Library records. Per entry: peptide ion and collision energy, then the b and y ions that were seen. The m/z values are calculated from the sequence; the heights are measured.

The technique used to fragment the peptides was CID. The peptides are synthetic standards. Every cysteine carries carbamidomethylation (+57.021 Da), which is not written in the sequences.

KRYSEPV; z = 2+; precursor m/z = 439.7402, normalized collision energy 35
BEGIN PEAKS
215.14  86% "y(2)+"
268.15  3% "b(4)++"
285.20  3% "b(2)+"
344.18  4% "y(3)+"
375.69  1% "y(6)++"
381.20  53% "b(6)++"
431.21  52% "y(4)+"
448.27  2% "b(3)+"
535.30  3% "b(4)+"
594.28  1% "y(5)+"
664.34  100% "b(5)+"
750.38  4% "y(6)+"
END PEAKS

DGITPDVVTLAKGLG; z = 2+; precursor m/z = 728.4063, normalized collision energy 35
BEGIN PEAKS
246.14  2% "y(3)+"
286.14  9% "b(3)+"
374.24  13% "y(4)+"
387.19  29% "b(4)+"
445.28  15% "y(5)+"
484.24  2% "b(5)+"
486.79  1% "y(10)++"
535.32  17% "y(11)++"
558.36  8% "y(6)+"
585.84  63% "y(12)++"
599.27  4% "b(6)+"
605.84  4% "b(12)++"
634.35  7% "b(13)++"
642.38  4% "y(13)++"
659.41  31% "y(7)+"
670.89  6% "y(14)++"
690.89  34% "b(14)++"
698.34  16% "b(7)+"
758.48  23% "y(8)+"
797.40  20% "b(8)+"
857.55  4% "y(9)+"
898.45  10% "b(9)+"
972.57  2% "y(10)+"
1011.54  11% "b(10)+"
1069.63  100% "y(11)+"
1082.57  12% "b(11)+"
1170.67  34% "y(12)+"
1210.67  7% "b(12)+"
1267.69  5% "b(13)+"
END PEAKS

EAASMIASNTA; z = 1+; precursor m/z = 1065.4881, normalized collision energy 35
BEGIN PEAKS
490.20  3% "b(5)+"
576.30  7% "y(6)+"
603.28  27% "b(6)+"
674.32  34% "b(7)+"
761.35  17% "b(8)+"
794.37  3% "y(8)+"
865.41  11% "y(9)+"
875.39  24% "b(9)+"
976.44  100% "b(10)+"
END PEAKS

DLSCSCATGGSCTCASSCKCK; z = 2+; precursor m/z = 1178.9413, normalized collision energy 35
BEGIN PEAKS
435.24  3% "y(3)+"
476.18  6% "b(4)+"
563.21  4% "b(5)+"
595.27  9% "y(4)+"
631.24  2% "y(10)++"
682.30  29% "y(5)+"
723.24  4% "b(6)+"
769.33  25% "y(6)+"
782.30  3% "y(14)++"
794.28  5% "b(7)+"
817.82  5% "y(15)++"
840.37  20% "y(7)+"
895.33  6% "b(8)+"
897.84  16% "y(16)++"
941.35  11% "y(17)++"
952.35  8% "b(9)+"
1000.40  34% "y(8)+"
1009.37  5% "b(10)+"
1021.37  42% "y(18)++"
1025.87  4% "b(19)++"
1064.89  75% "y(19)++"
1096.40  9% "b(11)+"
1101.45  21% "y(9)+"
1105.89  18% "b(20)++"
1121.43  100% "y(20)++"
1261.48  30% "y(10)+"
1348.51  25% "y(11)+"
1357.48  3% "b(13)+"
1405.53  36% "y(12)+"
1462.55  96% "y(13)+"
1563.60  77% "y(14)+"
1588.55  3% "b(15)+"
1634.64  33% "y(15)+"
1675.58  3% "b(16)+"
1762.61  6% "b(17)+"
1794.67  9% "y(16)+"
1881.70  9% "y(17)+"
END PEAKS

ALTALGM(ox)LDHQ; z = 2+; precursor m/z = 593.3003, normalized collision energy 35
BEGIN PEAKS
185.13  2% "b(2)+"
284.14  12% "y(2)+"
286.18  9% "b(3)+"
357.21  15% "b(4)+"
399.16  14% "y(3)+"
415.20  6% "y(7)++"
450.72  2% "y(8)++"
470.30  39% "b(5)+"
501.24  37% "y(9)++"
512.25  13% "y(4)+"
520.27  9% "b(10)++"
527.32  14% "b(6)+"
557.78  17% "y(10)++"
659.28  15% "y(5)+"
674.35  9% "b(7)+"
716.30  100% "y(6)+"
787.44  47% "b(8)+"
829.39  29% "y(7)+"
900.42  16% "y(8)+"
902.47  18% "b(9)+"
1001.47  13% "y(9)+"
1039.52  8% "b(10)+"
END PEAKS